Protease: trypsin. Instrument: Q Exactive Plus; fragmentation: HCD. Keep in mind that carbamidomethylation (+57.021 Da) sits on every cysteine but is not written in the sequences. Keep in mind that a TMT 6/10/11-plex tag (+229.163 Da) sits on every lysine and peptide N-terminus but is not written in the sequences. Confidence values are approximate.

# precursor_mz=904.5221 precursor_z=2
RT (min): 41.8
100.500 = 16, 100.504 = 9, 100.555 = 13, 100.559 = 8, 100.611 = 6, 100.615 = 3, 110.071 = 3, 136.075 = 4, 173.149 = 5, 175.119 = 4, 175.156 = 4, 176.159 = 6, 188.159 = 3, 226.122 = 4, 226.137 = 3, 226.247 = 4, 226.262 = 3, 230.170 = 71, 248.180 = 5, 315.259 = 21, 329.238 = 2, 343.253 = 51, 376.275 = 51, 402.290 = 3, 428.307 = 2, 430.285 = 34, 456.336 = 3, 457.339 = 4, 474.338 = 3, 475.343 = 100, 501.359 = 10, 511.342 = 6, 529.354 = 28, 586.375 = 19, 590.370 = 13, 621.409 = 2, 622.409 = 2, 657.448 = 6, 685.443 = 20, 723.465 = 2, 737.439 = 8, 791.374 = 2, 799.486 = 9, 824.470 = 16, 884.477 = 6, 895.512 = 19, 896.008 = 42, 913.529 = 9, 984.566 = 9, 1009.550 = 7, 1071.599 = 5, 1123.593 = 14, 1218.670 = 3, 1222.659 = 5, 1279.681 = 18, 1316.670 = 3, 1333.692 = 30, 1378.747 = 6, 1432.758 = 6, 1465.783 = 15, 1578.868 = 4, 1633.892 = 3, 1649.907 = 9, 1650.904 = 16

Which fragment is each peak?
{"y1 +K": 376.28, "y2 +V": 475.34, "y3 +D": 590.37, "y4 +F": 737.44, "y5 +S": 824.47, "y6 +A": 895.51, "y7 +N": 1009.55, "y8 +N": 1123.59, "y9 +V": 1222.66, "y10 +G": 1279.68, "y11 +V": 1378.75, "y12 +S": 1465.78, "b1 +L": 343.25, "b2 +S": 430.29, "b3 +V": 529.35, "b4 +G": 586.38, "b5 +V": 685.44, "b6 +N": 799.49, "b7 +N": 913.53, "b8 +A": 984.57, "b9 +S": 1071.60, "b10 +F": 1218.67, "b11 +D": 1333.69, "b12 +V": 1432.76, "b3-H2O": 511.34, "b11-NH3": 1316.67, "a1": 315.26, "a2": 402.29, "a3": 501.36, "a5": 657.45, "precursor-NH3++": 896.01, "whole tag": 230.17}

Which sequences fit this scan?
LSVGVNNASFDVK
P(correct): 99%
Alternatives: -

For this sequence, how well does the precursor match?
A theoretical m/z of 904.5195 puts the error at +2.8 ppm.

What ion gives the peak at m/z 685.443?
m/z 685.443 is b5: the first 5 residues (LSVGV), charge 1+.

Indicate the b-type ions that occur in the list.
b1, b2, b3, b4, b5, b6, b7, b8, b9, b10, b11 and b12.

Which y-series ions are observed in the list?
y1, y2, y3, y4, y5, y6, y7, y8, y9, y10, y11 and y12.